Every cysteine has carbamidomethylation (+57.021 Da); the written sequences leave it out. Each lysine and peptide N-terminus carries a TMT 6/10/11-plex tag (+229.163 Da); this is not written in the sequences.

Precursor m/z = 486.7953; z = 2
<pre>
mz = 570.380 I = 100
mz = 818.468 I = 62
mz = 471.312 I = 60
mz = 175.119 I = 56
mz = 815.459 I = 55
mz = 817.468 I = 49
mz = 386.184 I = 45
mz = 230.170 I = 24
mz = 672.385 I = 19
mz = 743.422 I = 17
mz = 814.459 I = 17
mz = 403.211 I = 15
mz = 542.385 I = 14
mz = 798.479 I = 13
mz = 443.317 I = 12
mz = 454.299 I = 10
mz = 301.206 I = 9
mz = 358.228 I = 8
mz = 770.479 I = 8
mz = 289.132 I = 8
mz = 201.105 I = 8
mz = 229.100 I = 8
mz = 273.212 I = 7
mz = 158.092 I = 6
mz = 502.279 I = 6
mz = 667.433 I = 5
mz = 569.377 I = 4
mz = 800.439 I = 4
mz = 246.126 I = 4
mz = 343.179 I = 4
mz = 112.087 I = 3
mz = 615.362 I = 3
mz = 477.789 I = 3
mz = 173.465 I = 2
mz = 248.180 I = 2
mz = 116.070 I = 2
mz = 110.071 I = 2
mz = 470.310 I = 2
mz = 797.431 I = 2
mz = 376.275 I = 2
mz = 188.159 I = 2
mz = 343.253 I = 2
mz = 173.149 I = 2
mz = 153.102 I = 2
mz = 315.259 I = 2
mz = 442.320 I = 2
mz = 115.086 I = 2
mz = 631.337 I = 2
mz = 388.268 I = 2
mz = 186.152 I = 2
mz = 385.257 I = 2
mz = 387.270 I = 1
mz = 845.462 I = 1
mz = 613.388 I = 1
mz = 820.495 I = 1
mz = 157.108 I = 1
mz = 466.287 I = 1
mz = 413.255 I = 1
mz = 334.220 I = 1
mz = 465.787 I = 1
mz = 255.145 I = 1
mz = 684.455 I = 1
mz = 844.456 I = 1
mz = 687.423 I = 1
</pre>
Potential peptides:
1. AGLVPMR, 0.99
Mods: only the fixed ones; Calculated mass: 971.5789 Da; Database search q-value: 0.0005; From protein: dihydroxy-acid dehydratase (CTHT_0068400, G0SH22); Location: 107-113; Organism: Chaetomium thermophilum; Observed mass: 971.576 Da; Residues the ladder does not order: none
Identified fragments:
  175.12 y1 +R
  403.21 y3 +PM
  502.28 y4 +V
  615.36 y5 +L
  672.39 y6 +G
  301.21 b1 +A
  358.23 b2 +G
  471.31 b3 +L
  570.38 b4 +V
  667.43 b5 +P
  798.48 b6 +M
  157.11 y1-H2O
  158.09 y1-NH3
  289.13 y2-NH3
  386.18 y3-NH3
  273.21 a1
  443.32 a3
  542.39 a4
  770.48 a6
  477.79 p-H2O^2+
  201.11 int. PM-CO
  229.10 int. PM
  112.09 immonium R-NH3
  230.17 intact tag

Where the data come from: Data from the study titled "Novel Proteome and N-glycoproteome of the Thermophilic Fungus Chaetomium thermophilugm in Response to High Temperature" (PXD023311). The sample material stems from Thermochaetoides thermophila. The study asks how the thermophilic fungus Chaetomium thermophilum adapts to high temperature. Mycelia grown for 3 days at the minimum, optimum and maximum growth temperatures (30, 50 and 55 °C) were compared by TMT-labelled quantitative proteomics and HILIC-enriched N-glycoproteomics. Experimental condition: strain: CGMCC 3.17990; material: mycelium; medium: CCM medium; time: 3 days growth; temperature: 30, 50 and 55 °C mixed in one TMT set; fraction: 11. Enzyme: trypsin. Note that the data were acquired on Q Exactive Plus with HCD fragmentation.